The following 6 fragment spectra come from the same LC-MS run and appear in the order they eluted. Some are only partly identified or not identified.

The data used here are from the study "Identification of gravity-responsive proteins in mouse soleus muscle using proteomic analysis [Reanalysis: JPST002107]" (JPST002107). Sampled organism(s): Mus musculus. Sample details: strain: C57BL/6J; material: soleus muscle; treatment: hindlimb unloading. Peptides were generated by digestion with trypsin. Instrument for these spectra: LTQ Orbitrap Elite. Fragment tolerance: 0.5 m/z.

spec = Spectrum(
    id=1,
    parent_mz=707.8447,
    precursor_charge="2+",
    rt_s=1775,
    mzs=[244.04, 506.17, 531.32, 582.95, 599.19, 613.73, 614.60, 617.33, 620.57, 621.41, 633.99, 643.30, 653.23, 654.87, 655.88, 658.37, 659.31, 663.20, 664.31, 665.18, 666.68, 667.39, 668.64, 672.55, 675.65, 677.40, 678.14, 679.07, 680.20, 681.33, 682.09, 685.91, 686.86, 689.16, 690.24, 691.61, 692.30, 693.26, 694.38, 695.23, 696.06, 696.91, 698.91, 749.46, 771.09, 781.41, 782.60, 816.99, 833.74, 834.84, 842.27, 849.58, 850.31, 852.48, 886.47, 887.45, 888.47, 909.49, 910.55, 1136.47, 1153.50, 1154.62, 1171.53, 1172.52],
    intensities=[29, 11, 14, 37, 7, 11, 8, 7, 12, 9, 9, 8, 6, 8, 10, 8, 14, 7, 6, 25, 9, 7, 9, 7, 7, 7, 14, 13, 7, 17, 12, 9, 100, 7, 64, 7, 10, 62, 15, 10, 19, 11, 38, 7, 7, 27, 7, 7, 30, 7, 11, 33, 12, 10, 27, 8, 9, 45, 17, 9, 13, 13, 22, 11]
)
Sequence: SSSSR[+0.9840]GASYSSIPK
Match confidence: fairly high
Not ruled out: none found
Modified residues: citrullination on R5
Elemental formula: C58H95N17O24
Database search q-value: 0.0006
Protein match: Filamin-C (Flnc, Q8VHX6)
Fragment assignments: y5 = 531.32 | y6 = 694.38 | y7 = 781.41 | y8 = 852.48 | y9 = 909.49 | b5 = 506.17 | b12 = 1171.53 | y6-NH3 = 677.40 | b7-NH3 = 617.33 | b3-H2O or y2 = 244.04 | y11 or b12-H2O = 1153.50 | precursor-H2O^2+ = 698.91 | y7 isotope = 782.60 | y9 isotope = 910.55 | b12 isotope = 1172.52

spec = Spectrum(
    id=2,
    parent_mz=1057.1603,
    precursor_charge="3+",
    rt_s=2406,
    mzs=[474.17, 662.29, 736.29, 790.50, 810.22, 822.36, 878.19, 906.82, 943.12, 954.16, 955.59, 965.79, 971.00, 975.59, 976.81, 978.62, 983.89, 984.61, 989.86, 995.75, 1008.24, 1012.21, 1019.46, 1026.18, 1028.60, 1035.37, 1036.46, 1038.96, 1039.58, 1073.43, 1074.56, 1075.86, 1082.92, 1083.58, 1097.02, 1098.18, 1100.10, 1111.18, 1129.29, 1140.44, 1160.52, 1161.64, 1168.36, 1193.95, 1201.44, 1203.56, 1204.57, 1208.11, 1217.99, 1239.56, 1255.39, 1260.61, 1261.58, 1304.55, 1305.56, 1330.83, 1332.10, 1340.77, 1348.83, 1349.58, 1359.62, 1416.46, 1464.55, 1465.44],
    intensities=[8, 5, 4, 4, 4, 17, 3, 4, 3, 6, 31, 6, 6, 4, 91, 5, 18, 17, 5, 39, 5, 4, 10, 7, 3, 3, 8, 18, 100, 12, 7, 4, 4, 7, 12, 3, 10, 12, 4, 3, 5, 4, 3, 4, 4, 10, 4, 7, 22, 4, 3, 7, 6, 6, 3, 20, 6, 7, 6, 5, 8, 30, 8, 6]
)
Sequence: GGAGP[+15.9949]PGPEGGKGPAGP[+15.9949]PGP[+15.9949]PGASGSP[+15.9949]GLQGMP[+15.9949]GER
Match confidence: very low
Not ruled out: GGAGP[+15.9949]PGPEGGKGPAGPP[+15.9949]GP[+15.9949]PGASGSPGLQGM[+15.9949]P[+15.9949]GER - very low
Same sequence; the site is what is uncertain.
Fragment assignments, assuming the first: y4 = 474.17 | y6 = 662.29 | y7 = 790.50 | y10 = 1073.43 | y13 = 1304.55 | y20^2+ = 955.59 | y21^2+ = 983.89 | y27^2+ = 1217.99 | y29^2+ = 1330.83 | y30^2+ = 1359.62 | y32^2+ = 1464.55 | y33^3+ = 995.75 | b9 = 736.29 | b12 = 978.62 | b13 = 1035.37 | b15 = 1203.56 | b16 = 1260.61 | b32^2+ = 1348.83 | a11 or y17^2+ = 822.36 | b24^2+ or y32^3+ = 976.81 | y22^2+ or y34^3+ = 1019.46 | y10 isotope = 1074.56 | b15 isotope = 1204.57 | b16 isotope = 1261.58 | y13 isotope = 1305.56

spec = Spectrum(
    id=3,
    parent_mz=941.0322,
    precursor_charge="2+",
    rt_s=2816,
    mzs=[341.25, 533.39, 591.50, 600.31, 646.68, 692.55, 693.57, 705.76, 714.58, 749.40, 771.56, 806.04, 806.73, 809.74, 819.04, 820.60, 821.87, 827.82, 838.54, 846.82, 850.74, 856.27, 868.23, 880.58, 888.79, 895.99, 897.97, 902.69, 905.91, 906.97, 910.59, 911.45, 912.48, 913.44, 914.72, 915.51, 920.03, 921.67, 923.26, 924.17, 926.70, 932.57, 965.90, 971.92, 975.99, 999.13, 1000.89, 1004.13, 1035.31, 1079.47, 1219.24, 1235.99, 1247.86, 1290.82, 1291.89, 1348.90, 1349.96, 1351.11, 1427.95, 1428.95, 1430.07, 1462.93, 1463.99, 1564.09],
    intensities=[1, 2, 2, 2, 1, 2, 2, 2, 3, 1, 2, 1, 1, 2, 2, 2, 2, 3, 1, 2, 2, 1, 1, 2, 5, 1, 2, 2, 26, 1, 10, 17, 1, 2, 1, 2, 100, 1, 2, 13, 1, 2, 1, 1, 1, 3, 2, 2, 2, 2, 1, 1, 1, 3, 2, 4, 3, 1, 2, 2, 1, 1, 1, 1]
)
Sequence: VQLLHTQNTSLINTK[+43.0058]K
Match confidence: very low
Not ruled out: none found
Fragment assignments: y7 = 846.82 | y11 = 1290.82 | y12 = 1427.95 | y12^2+ = 714.58 | y14^2+ = 827.82 | b12 = 1348.90 | y11 isotope = 1291.89 | b12 isotope = 1349.96 | y12 isotope = 1428.95

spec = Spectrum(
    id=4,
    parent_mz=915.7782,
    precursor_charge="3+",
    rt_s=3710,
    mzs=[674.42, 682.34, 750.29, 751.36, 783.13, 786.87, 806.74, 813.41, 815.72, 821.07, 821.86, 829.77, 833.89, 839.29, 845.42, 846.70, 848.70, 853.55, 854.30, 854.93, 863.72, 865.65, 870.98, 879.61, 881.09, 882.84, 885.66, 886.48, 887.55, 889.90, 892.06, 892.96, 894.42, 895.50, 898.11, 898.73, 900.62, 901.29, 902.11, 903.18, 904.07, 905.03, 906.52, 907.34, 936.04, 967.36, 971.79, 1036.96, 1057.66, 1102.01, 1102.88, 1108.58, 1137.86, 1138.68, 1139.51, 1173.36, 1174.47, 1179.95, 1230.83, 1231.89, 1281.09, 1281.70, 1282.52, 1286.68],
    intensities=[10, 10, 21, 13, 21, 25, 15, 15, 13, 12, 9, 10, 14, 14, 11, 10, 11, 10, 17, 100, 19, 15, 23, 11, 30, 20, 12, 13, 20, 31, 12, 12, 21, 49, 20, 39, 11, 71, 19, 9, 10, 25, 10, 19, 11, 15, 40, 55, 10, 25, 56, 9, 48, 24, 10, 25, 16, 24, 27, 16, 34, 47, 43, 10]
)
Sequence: unknown

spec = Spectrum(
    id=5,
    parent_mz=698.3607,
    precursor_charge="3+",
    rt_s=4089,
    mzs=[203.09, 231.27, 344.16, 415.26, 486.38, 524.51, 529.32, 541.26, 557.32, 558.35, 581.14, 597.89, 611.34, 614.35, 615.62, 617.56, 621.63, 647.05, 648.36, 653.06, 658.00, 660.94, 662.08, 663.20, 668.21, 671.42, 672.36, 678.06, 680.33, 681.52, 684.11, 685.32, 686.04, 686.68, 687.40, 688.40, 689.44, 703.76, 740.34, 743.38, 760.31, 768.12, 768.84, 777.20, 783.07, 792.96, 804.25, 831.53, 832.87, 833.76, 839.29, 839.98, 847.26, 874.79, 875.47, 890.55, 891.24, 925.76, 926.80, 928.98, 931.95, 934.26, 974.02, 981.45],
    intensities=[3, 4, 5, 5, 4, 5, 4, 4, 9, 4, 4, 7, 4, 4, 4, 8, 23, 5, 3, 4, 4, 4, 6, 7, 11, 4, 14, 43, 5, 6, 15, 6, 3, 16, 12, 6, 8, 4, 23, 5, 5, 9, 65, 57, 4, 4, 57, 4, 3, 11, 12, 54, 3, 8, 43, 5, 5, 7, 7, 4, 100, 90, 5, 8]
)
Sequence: LLSNLFANYAGADAPADK[+57.0215]GK
Match confidence: low
Not ruled out: LLSNLFANYAGADAPAD[+57.0215]KGK - very low; LLSNLFANYAGAD[+57.0215]APADKGK - very low
Same sequence; the site is what is uncertain.
Fragment assignments, assuming the first: y6 = 672.36 | y7 = 743.38 | y11^2+ = 529.32 | y13^2+ = 668.21 | y15^2+ = 777.20 | y16^2+ = 833.76 | y17^2+ = 890.55 | y18^2+ = 934.26 | b5 = 541.26 | b19^2+ = 974.02 | y5-H2O = 557.32 | y15-H2O^2+ = 768.12 | b6-NH3 = 671.42

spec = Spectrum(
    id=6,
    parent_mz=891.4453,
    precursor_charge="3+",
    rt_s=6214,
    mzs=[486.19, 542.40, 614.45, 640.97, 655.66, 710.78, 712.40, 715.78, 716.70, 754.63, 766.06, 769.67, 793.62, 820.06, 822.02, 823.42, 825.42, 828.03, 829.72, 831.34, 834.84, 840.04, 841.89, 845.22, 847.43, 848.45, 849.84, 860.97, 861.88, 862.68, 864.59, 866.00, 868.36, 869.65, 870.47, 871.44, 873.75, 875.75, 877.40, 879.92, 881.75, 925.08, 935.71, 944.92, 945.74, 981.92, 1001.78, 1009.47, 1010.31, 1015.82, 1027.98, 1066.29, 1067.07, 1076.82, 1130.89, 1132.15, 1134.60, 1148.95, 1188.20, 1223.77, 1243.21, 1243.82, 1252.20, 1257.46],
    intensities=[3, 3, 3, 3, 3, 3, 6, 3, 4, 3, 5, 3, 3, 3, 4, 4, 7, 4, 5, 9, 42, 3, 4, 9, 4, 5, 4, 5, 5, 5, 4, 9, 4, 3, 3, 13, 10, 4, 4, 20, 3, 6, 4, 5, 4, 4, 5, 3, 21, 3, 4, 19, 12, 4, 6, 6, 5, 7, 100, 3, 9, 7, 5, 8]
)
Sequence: [+57.0215]-LQNEIEDLMVDVERSNAAAAALDK
Match confidence: very low
Not ruled out: none found
Fragment assignments: y16^2+ = 831.34 | y19^2+ = 1009.47 | y20^2+ = 1066.29 | y23^3+ = 834.84 | b4 = 542.40 | y8-H2O = 712.40 | b14^2+ or a7 = 871.44